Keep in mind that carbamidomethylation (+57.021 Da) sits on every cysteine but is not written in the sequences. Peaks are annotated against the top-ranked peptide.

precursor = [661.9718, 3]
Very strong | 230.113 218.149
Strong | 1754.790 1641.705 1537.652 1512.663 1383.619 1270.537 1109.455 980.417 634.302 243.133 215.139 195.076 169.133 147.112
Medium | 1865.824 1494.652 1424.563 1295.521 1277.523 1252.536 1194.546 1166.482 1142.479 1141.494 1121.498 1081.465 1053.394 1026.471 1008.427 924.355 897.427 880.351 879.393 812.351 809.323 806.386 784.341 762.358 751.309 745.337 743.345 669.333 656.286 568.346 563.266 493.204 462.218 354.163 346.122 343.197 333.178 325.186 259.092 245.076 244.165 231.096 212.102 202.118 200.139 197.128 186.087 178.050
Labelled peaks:
147.11,y1
218.15,y2
333.18,y3
462.22,y4
563.27,y5
634.30,y6
762.36,y7
1141.49,y10
1270.54,y11
1383.62,y12
1512.66,y13
1641.71,y14
1754.79,y15
230.11,b2
343.20,b3
980.42,b8
1109.46,b9
200.14,y2-H2O
745.34,y7-NH3
1252.54,y11-H2O
1494.65,y13-H2O
812.35,y14-H2O++
1865.82,y16-NH3
212.10,b2-H2O
325.19,b3-H2O
202.12,a2
1081.47,a9
215.14,LE-CO internal
231.10,TE internal
243.13,LE internal
245.08,ED internal
259.09,EE internal
346.12,TED internal
Match: TQLEELEDELQATEDAK + a sodium ion in place of a proton (+21.982 Da) (site open) [good]

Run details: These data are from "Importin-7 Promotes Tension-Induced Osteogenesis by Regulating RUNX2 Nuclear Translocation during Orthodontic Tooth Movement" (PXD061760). The sample was prepared from Rattus norvegicus. The sample: material: bone marrow mesenchymal stem cells (lysate); pull-down: IgG control; extract: immunoprecipitate. Digestion enzyme: trypsin. The instrument was Q Exactive. Charge deconvolution was applied to those fragments whose charge was readable.